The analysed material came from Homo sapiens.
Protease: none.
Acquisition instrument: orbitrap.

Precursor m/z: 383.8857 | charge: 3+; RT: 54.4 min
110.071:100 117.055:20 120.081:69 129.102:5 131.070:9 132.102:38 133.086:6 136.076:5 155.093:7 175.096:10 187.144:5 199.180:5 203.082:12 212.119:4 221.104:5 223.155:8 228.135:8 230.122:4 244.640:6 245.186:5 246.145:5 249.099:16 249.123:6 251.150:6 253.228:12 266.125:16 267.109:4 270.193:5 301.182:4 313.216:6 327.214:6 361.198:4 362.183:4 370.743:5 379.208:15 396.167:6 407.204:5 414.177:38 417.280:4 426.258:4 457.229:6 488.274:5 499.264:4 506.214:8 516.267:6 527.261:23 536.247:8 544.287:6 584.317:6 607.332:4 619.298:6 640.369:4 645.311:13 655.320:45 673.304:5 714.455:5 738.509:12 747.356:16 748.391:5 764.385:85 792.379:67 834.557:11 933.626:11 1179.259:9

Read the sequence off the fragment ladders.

The precursor has m/z 383.8857 and charge 3+, which gives a neutral mass of 1148.635 Da.

From the N-terminus, the b series, with one proton (1.007) as its origin:
b(n) 414.177: +413.170 = a stretch of undetermined residues
b(n) 527.261: +113.084 = L/I
b(n) 655.320: +128.059 = Q
b(n) 792.379: +137.059 = H
The whole peptide (MH+ - H2O) lies 339.25 above the last b ion, matching a stretch of undetermined residues

From these steps alone: <413.170>LQH<339.25>. L is written for L/I.

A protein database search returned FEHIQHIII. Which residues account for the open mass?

Gap 413.170 -> FEH (413.170)
Gap 339.25 -> III (339.252)
The peptide's calculated mass is 1148.634 Da.

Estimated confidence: 99%
Matched peaks:
110.071: immonium H
120.081: immonium F
132.102: y1+
223.155: HI-CO internal
245.186: y2+
249.099: EH-H2O internal
249.123: a2+
251.150: HI internal
266.125: QH internal
267.109: EH internal
379.208: HIQ internal
396.167: b3-H2O+
414.177: b3+
499.264: a4+
516.267: HIQH internal
527.261: b4+
655.320: b5+
764.385: a6+
792.379: b6+